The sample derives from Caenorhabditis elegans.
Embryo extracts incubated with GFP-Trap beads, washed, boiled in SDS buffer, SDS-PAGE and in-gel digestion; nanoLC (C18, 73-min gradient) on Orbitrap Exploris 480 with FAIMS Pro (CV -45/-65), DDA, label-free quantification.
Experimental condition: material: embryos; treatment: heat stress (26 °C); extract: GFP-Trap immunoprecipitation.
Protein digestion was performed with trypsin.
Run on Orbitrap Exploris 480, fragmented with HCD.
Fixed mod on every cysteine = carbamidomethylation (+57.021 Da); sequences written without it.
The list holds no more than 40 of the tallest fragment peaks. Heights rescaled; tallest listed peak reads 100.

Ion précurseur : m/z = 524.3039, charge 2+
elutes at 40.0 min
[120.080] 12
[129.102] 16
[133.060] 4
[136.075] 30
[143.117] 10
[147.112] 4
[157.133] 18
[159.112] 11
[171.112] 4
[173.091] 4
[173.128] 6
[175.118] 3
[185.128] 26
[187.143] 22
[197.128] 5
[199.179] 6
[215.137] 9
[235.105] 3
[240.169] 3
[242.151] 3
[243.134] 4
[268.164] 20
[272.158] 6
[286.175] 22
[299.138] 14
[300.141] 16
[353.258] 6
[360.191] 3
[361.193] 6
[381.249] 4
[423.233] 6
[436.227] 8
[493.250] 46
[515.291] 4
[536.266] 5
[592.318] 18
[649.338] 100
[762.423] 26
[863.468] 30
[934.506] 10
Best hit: LATLGVGGFGR - 0.90
Modifications: none | Molecular formula: C47H78N14O13 | Mass error: +5.7 ppm | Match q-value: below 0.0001 | Source protein: cGMP-dependent protein kinase egl-4 (egl-4, O76360) | Protein positions: 472-482 | Organism: Caenorhabditis elegans | Order taken from the database: G8-G10
Ions assigned:
175.12,y1
436.23,y4
493.25,y5
592.32,y6
649.34,y7
762.42,y8
863.47,y9
934.51,y10
185.13,b2
286.18,b3
423.23,y9-H2O^2
268.16,b3-H2O
381.25,b4-H2O
157.13,a2
515.29,prec-H2O^2
143.12,internal-LG-CO
171.11,internal-LG
173.09,internal-AT
187.14,internal-TL-CO
197.13,internal-TL-H2O
215.14,internal-TL
272.16,internal-TLG
120.08,immonium F